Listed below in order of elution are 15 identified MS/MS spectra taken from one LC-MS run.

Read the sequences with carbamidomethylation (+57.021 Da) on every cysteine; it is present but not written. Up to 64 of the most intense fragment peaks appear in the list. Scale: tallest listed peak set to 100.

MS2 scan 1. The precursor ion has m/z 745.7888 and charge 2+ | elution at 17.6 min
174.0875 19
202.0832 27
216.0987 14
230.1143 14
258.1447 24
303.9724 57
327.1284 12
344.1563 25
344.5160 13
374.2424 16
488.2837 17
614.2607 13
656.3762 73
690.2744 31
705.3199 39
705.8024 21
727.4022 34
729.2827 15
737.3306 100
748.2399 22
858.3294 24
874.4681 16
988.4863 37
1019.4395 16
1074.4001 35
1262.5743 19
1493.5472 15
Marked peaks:
- 174.0875: a2
- 202.0832: b2
- 614.2607: y4
- 729.2827: y5
- 858.3294: y6
- 1074.4001: y8
Interpretation: NSSQSEEDYM(ox)ER
How sure: 90%
PTMs: oxidation on M10 | Precursor error: +0.2 ppm | Share of listed intensity explained: 18% | Taxon: Bos taurus | Precursor neutral mass: 1489.563 Da | Residues whose order the peaks leave open: N1-S2, S3-Q4, S5-E6, Y9-R12

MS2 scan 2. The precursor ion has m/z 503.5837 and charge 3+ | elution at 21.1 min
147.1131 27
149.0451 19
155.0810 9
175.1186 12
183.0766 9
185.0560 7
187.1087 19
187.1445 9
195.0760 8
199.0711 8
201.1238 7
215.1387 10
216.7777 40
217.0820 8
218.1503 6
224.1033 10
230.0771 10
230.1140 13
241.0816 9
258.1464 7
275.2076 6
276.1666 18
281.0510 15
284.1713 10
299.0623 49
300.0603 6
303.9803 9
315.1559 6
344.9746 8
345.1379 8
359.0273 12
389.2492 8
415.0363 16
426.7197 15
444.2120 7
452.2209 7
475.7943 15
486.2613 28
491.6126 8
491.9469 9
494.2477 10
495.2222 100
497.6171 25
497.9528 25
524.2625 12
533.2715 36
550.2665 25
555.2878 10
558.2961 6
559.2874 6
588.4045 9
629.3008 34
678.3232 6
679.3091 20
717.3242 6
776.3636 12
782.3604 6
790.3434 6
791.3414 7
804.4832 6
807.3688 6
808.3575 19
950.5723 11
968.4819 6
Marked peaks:
- 147.1131: y1
- 230.1140: b2
- 284.1713: y2
- 345.1379: b3
- 444.2120: b4
- 524.2625: y10-H2O++
- 533.2715: y10++
- 555.2878: y5
- 968.4819: y9
Interpretation: TQDVPPTSQGVDHK
How sure: 90%
PTMs: none | Precursor error: +1.7 ppm | Share of listed intensity explained: 14% | Taxon: Bos taurus | Precursor neutral mass: 1507.729 Da | Residues whose order the peaks leave open: T1-Q2, P6-Q9, G10-D12

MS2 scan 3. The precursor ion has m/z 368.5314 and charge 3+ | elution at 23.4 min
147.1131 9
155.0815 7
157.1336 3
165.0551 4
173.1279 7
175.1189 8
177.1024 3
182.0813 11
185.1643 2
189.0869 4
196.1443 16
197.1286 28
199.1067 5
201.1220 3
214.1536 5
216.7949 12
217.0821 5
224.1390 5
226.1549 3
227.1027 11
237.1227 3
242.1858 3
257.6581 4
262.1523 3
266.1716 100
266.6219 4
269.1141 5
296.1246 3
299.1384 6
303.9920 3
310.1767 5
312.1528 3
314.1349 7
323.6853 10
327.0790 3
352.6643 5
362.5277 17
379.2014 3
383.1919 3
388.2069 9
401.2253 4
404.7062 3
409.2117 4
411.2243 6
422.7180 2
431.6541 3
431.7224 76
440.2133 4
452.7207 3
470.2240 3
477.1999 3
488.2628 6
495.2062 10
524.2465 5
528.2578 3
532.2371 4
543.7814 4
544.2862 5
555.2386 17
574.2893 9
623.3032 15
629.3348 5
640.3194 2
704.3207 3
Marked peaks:
- 173.1279: int IS-CO
- 175.1189: y1
- 189.0869: int SE-CO
- 201.1220: int IS
- 214.1536: a2
- 217.0821: int SE
- 224.1390: b2-H2O
- 257.6581: y4-NH3++
- 262.1523: y2
- 266.1716: y4++
- 312.1528: b3-NH3
- 323.6853: y5++
- 362.5277: prec-H2O+++
- 379.2014: y6-H2O++
- 388.2069: y6++
- 401.2253: y3-NH3
- 422.7180: y7-H2O++
- 431.7224: y7++
- 440.2133: b4-H2O
- 488.2628: y8++
- 555.2386: b5-H2O
- 629.3348: y5-NH3
Interpretation: QISEDLRSR
How sure: 99%
PTMs: none | Precursor error: -0.6 ppm | Share of listed intensity explained: 55% | Taxon: Bos taurus | Precursor neutral mass: 1102.572 Da | Residues whose order the peaks leave open: L6-R7

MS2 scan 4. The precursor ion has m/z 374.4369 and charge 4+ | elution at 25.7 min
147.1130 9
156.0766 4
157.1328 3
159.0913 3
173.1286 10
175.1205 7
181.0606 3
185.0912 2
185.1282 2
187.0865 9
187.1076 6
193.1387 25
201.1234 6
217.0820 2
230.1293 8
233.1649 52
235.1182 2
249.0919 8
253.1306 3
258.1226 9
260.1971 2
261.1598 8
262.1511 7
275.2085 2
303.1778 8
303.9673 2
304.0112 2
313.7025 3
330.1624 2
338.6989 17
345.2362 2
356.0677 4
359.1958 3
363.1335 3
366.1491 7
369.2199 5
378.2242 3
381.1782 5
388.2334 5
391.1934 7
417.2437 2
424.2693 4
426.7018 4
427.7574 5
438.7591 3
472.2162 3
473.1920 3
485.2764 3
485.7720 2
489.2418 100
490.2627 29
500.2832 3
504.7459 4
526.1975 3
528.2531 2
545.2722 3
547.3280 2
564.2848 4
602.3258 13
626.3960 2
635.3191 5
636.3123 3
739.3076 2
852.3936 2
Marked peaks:
- 147.1130: y1
- 185.0912: b2-CH4SO
- 249.0919: b2
- 275.2085: y2
- 313.7025: y5++
- 363.1335: b3
- 369.2199: y6-H2O++
- 378.2242: y6++
- 427.7574: y7++
- 485.2764: y8++
- 526.1975: b4
- 626.3960: y5
Interpretation: M(ox)TNYDVEHTIKK
How sure: 90%
PTMs: oxidation on M1 | Precursor error: +0.0 ppm | Share of listed intensity explained: 10% | Taxon: Bos taurus | Precursor neutral mass: 1493.718 Da | Residues whose order the peaks leave open: M1-T2, H8-I10

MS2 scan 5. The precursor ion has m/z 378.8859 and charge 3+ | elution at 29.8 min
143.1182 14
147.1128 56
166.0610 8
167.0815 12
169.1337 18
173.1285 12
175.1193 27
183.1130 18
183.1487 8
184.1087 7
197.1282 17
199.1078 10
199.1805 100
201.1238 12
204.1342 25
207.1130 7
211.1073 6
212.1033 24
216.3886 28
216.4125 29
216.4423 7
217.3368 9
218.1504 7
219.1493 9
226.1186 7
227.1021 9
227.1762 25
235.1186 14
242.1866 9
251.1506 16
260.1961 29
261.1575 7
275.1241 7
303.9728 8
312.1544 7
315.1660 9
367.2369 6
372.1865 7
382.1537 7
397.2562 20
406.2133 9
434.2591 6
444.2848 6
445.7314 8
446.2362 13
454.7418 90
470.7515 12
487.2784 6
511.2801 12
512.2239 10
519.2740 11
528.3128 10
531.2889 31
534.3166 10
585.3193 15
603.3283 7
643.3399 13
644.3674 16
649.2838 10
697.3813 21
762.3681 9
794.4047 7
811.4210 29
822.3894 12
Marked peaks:
- 147.1128: y1
- 199.1805: a2
- 227.1762: b2
- 242.1866: y2-H2O
- 260.1961: y2
- 397.2562: y3
- 406.2133: y6++
- 454.7418: y7++
- 511.2801: y8++
- 512.2239: int PNYH
- 534.3166: y4
- 649.2838: int PNYHH
- 697.3813: y5
- 762.3681: int PNYHHL
- 794.4047: y6-NH3
- 811.4210: y6
Interpretation: ILPNYHHLK
How sure: 99%
PTMs: none | Precursor error: +1.2 ppm | Share of listed intensity explained: 43% | Taxon: Bos taurus | Precursor neutral mass: 1133.636 Da | Residues whose order the peaks leave open: none

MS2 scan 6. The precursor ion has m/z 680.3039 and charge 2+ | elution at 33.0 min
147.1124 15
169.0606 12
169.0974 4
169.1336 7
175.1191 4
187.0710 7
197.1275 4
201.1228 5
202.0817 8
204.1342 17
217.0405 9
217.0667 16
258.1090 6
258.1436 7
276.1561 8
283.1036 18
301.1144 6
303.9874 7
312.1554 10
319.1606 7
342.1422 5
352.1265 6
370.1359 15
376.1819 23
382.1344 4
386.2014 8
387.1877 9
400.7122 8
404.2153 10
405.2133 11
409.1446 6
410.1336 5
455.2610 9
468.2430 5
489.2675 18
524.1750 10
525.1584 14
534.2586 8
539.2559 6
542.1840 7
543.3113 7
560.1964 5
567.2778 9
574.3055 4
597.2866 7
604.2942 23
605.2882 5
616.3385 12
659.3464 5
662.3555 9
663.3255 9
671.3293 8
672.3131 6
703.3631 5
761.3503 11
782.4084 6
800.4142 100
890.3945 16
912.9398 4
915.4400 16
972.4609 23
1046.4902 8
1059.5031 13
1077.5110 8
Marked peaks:
- 147.1124: y1
- 169.0606: b2-H2O
- 169.1336: int PV-CO
- 187.0710: b2
- 197.1275: int PV
- 202.0817: int NS
- 204.1342: y2
- 283.1036: b3-H2O
- 301.1144: b3
- 312.1554: int DPV
- 319.1606: y3
- 370.1359: b4-H2O
- 376.1819: y4
- 400.7122: y8++
- 489.2675: y5
- 542.1840: b6-H2O
- 560.1964: b6
- 597.2866: int PVDLGD
- 604.2942: y6
- 703.3631: y7
- 782.4084: y8-H2O
- 800.4142: y8
- 915.4400: y9
- 972.4609: y10
- 1059.5031: y11
Interpretation: EGNSGDPVDLGDGK
How sure: 99%
PTMs: none | Precursor error: -1.3 ppm | Share of listed intensity explained: 56% | Taxon: Bos taurus | Precursor neutral mass: 1358.593 Da | Residues whose order the peaks leave open: E1-G2

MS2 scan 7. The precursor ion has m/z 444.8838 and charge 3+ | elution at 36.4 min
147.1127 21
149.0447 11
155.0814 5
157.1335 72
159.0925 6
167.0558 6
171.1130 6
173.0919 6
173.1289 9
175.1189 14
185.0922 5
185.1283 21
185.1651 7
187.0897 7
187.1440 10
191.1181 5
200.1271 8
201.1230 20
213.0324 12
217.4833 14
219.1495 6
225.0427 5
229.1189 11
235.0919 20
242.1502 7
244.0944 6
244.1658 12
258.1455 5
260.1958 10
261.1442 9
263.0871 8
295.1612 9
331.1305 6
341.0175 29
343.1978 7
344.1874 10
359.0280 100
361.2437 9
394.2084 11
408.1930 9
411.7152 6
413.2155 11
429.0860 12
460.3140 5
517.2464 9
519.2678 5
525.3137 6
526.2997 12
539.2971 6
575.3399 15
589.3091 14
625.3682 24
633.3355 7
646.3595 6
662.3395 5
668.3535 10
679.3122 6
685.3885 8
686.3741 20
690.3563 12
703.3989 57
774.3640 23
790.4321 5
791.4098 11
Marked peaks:
- 173.0919: a2
- 175.1189: y1
- 408.1930: y6++
- 517.2464: y8++
- 539.2971: y4
- 668.3535: y5
Interpretation: EAVFAM(ox)ENIHR
How sure: 90%
PTMs: oxidation on M6 | Precursor error: +0.3 ppm | Share of listed intensity explained: 6% | Taxon: Bos taurus | Precursor neutral mass: 1331.630 Da | Residues whose order the peaks leave open: E1-V3, F4-A5, N8-H10
Probable second peptide in the scan: AIQDVTIK (2+, m/z 444.26): y1 147.1127, b2 185.1283, y2 260.1958, y3 361.2437, y4 460.3140, y5 575.3399, y6 703.3989

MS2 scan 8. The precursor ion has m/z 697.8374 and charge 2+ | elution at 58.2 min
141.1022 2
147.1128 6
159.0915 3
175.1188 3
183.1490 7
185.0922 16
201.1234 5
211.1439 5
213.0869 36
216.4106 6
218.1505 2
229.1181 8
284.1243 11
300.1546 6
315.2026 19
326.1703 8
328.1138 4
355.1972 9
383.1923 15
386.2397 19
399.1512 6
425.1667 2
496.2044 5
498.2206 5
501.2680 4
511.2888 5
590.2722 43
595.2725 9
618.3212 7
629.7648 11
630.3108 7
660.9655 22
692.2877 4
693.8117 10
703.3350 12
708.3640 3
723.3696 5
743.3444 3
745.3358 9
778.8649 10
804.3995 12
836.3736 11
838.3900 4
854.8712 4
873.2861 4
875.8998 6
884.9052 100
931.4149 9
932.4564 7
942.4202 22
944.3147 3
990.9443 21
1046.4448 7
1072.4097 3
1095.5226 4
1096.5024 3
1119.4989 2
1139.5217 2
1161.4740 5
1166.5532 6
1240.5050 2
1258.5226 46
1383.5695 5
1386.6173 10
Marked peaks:
- 159.0915: W immonium
- 175.1188: y1
- 201.1234: a2
- 229.1181: b2
- 300.1546: b3
- 618.3212: y5
- 804.3995: y6
- 932.4564: y7
- 1095.5226: y8
- 1166.5532: y9
Interpretation: VEAYQWSINER
How sure: 90%
PTMs: none | Precursor error: -1.7 ppm | Share of listed intensity explained: 9% | Taxon: Bos taurus | Precursor neutral mass: 1393.660 Da | Residues whose order the peaks leave open: V1-E2, S7-E10
Probable second peptide in the scan: IPDPDAVKPDDWDEDAPAK (3+, m/z 698.66): y1 147.1128, b2 211.1439, y2 218.1505, y3 315.2026, b3 326.1703, y4 386.2397, y5 501.2680, y6 630.3108, y7 745.3358, y8 931.4149, y9 1046.4448, y10 1161.4740, y11 1258.5226, y12 1386.6173

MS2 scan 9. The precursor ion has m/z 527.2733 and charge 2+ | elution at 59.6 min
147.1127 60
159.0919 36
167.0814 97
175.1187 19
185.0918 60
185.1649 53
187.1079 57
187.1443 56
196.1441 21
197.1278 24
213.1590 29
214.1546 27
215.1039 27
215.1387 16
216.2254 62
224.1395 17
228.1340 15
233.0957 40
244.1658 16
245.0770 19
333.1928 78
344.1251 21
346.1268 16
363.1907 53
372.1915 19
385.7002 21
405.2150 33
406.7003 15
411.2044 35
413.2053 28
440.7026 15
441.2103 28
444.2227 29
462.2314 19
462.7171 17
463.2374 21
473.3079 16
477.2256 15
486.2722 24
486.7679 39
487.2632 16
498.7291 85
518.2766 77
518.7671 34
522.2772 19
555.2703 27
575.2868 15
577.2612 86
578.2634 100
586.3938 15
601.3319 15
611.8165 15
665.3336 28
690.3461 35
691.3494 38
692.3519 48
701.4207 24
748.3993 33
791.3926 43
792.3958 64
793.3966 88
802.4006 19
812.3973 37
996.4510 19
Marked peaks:
- 175.1187: y1
- 214.1546: a2
- 224.1395: b2-H2O
- 372.1915: b3-NH3
- 405.2150: y3
- 406.7003: y6++
- 463.2374: y7++
- 518.2766: prec-H2O++
- 518.7671: prec-NH3++
- 601.3319: y5-CH4SO
- 665.3336: y5
- 748.3993: y6-CH4SO
- 812.3973: y6
Interpretation: QLFM(ox)ITER
How sure: 90%
PTMs: oxidation on M4 | Precursor error: -0.4 ppm | Share of listed intensity explained: 17% | Taxon: Bos taurus | Precursor neutral mass: 1052.532 Da | Residues whose order the peaks leave open: M4-I5, T6-E7

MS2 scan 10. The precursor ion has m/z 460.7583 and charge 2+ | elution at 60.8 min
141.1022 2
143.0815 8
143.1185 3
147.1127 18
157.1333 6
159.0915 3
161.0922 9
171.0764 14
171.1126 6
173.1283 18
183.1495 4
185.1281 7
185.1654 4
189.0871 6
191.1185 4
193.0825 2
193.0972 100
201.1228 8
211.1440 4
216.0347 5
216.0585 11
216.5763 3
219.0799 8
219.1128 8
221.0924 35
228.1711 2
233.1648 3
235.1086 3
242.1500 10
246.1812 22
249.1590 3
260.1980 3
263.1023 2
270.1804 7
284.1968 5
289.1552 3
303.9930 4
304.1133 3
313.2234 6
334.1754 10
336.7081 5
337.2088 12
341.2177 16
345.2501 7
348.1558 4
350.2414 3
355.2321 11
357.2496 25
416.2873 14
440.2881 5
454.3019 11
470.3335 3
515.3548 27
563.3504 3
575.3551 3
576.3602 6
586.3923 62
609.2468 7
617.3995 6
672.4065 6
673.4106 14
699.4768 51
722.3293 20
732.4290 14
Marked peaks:
- 147.1127: y1
- 161.0922: a2
- 171.0764: b2-H2O
- 189.0871: b2
- 260.1980: y2
- 304.1133: b3
- 357.2496: y3
- 470.3335: y4
- 617.3995: y5
- 732.4290: y6
Interpretation: STDFIPIK
How sure: 90%
PTMs: none | Precursor error: +0.6 ppm | Share of listed intensity explained: 14% | Taxon: Bos taurus | Precursor neutral mass: 919.502 Da | Residues whose order the peaks leave open: S1-T2
Probable second peptide in the scan: GYLAVAVVK (2+, m/z 460.28): b2 221.0924, y2 246.1812, b3 334.1754, y3 345.2501, y4 416.2873, y5 515.3548, y6 586.3923, y7 699.4768

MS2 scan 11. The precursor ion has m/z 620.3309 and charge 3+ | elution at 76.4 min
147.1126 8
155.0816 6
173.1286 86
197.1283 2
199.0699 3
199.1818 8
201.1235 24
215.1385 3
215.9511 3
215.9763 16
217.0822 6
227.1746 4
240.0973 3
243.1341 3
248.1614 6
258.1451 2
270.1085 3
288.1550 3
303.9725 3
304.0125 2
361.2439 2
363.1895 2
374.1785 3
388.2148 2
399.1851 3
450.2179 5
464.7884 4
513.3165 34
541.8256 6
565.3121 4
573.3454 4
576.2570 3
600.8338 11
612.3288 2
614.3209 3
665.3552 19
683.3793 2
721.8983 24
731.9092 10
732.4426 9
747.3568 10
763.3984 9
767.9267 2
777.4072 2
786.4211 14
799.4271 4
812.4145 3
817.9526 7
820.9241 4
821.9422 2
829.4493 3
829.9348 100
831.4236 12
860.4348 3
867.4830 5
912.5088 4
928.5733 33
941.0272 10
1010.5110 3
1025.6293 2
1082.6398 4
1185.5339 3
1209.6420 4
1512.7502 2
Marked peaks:
- 147.1126: y1
- 173.1286: a2
- 199.0699: int SE-H2O
- 201.1235: b2
- 215.1385: int EL-CO
- 217.0822: int SE
- 243.1341: int EL
- 258.1451: y2-H2O
- 288.1550: b3
- 363.1895: y3
- 374.1785: y7++
- 399.1851: b4-H2O
- 450.2179: y4
- 565.3121: y10++
- 600.8338: y11++
- 614.3209: prec-H2O+++
- 665.3552: y12++
- 721.8983: y13++
- 747.3568: y7
- 777.4072: y14-H2O++
- 786.4211: y14++
- 820.9241: y15-H2O++
- 829.9348: y15++
- 860.4348: y8
Interpretation: SLSELEALRLPAESSEK
How sure: 99%
PTMs: none | Precursor error: +1.3 ppm | Share of listed intensity explained: 58% | Taxon: Bos taurus | Precursor neutral mass: 1857.971 Da | Residues whose order the peaks leave open: S1-L2, L8-R9, P11-E13, S15-E16

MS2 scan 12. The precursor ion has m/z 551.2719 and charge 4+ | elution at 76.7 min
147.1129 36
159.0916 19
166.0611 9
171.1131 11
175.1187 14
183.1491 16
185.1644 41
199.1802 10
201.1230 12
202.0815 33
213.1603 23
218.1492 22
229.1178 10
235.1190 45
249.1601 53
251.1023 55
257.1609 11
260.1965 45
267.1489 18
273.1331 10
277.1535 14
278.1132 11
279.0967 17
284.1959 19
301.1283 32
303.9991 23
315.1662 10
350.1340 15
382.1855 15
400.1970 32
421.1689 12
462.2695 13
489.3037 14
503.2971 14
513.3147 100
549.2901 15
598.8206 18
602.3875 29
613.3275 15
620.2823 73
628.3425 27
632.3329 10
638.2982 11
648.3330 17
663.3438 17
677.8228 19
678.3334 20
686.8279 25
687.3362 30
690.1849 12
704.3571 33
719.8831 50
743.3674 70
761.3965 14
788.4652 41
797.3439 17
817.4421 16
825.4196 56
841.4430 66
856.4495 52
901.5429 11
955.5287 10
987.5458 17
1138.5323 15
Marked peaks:
- 147.1129: y1
- 159.0916: W immonium
- 201.1230: y2-NH3
- 218.1492: y2
- 273.1331: a2
- 301.1283: b2
- 382.1855: b3-H2O
- 400.1970: b3
- 503.2971: y4
- 620.2823: b5
- 632.3329: y5
- 638.2982: y10++
- 677.8228: y11-H2O++
- 686.8279: y11++
- 743.3674: y12++
- 1138.5323: y9
Interpretation: HYVYGPIPHTFEEEWVAK
How sure: 99%
PTMs: none | Precursor error: +0.1 ppm | Share of listed intensity explained: 25% | Taxon: Bos taurus | Precursor neutral mass: 2201.058 Da | Residues whose order the peaks leave open: H1-Y2, Y4-G5, T10-E13, W15-V16

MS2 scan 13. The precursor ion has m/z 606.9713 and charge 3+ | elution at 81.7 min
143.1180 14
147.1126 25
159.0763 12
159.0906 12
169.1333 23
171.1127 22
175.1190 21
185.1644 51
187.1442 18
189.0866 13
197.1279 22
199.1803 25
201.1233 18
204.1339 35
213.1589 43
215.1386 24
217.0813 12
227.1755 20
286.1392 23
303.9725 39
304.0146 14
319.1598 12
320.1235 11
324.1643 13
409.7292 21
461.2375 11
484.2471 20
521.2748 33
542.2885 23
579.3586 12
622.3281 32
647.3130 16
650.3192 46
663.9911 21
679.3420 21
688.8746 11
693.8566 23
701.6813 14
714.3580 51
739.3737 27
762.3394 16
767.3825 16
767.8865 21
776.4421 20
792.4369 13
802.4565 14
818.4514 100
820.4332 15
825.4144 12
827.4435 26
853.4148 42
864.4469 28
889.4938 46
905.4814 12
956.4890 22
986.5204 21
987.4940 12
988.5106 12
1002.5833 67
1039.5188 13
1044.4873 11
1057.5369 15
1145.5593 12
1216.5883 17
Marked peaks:
- 143.1180: a2
- 147.1126: y1
- 171.1127: b2
- 204.1339: y2
- 286.1392: b3
- 319.1598: y3
- 461.2375: y5
- 679.3420: y7
- 693.8566: y14++
- 767.3825: y15++
- 767.8865: y15++ iso1
- 792.4369: y8
- 853.4148: y17++
- 1145.5593: y11
- 1216.5883: y12
Interpretation: IGDFGLATDHLAFAADGK
How sure: 99%
PTMs: none | Precursor error: -1.5 ppm | Share of listed intensity explained: 21% | Taxon: Bos taurus | Precursor neutral mass: 1817.892 Da | Residues whose order the peaks leave open: G5-L6, T8-H10, A12-F13

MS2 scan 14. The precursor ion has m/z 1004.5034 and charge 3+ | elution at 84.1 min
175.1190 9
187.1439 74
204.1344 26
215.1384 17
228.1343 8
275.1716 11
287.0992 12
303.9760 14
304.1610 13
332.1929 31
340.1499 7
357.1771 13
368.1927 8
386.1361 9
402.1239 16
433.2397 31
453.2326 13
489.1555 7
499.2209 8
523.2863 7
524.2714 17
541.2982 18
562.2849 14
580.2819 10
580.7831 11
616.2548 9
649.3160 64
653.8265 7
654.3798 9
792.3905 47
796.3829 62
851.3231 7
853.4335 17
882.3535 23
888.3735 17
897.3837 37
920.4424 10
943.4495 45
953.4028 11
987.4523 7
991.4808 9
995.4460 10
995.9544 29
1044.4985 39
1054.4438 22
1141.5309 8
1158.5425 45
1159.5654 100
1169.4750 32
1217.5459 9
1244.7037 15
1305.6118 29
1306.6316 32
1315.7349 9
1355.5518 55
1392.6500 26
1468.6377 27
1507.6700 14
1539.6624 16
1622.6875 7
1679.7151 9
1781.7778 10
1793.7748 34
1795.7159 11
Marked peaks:
- 175.1190: y1
- 304.1610: y2
- 368.1927: int PAAQ
- 580.2819: y10++
- 580.7831: y10++ iso1
- 653.8265: y11++
- 792.3905: y6
- 853.4335: b15++
- 920.4424: y7
- 991.4808: y8
- 1044.4985: y9-H2O
- 1159.5654: y10
- 1244.7037: b11
- 1306.6316: y11
- 1315.7349: b12
- 1679.7151: y14-NH3
Interpretation: LLIQHPLDSQVAM(ox)NEFPAAQPLYDER
How sure: 90%
PTMs: oxidation on M13 | Precursor error: +0.8 ppm | Share of listed intensity explained: 25% | Taxon: Bos taurus | Precursor neutral mass: 3010.488 Da | Residues whose order the peaks leave open: L1-V11, M13-E15, P17-A18, P21-D24

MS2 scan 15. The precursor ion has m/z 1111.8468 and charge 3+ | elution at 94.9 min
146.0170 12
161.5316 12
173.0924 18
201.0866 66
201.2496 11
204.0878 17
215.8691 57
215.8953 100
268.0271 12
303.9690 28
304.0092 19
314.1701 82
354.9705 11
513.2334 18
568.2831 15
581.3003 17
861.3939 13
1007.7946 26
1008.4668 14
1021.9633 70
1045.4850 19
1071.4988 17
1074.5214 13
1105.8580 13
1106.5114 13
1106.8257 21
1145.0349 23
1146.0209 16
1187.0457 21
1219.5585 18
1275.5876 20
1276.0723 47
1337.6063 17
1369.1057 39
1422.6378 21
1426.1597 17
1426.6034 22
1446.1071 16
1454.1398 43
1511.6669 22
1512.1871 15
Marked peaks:
- 173.0924: a2
- 201.0866: b2
- 314.1701: b3
- 513.2334: y4
- 568.2831: y9++
- 581.3003: b6-NH3
- 1021.9633: y18++
- 1045.4850: b9
- 1071.4988: y19++
- 1105.8580: prec-H2O+++
- 1145.0349: y20++
- 1275.5876: y22++
- 1454.1398: y25++
Interpretation: AEILGNWNM(ox)FVGSQATNYGEDLTRHHDEL
How sure: 90%
PTMs: oxidation on M9 | Precursor error: +0.9 ppm | Share of listed intensity explained: 39% | Taxon: Bos taurus | Precursor neutral mass: 3332.519 Da | Residues whose order the peaks leave open: A1-E2, G5-W7, N8-M9, G12-E20, D21-H25, H26-L29

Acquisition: Source organism: Bos taurus. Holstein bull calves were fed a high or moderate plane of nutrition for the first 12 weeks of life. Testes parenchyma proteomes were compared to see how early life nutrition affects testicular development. The proteins had been digested by trypsin. How were the spectra acquired? On Q Exactive, using HCD.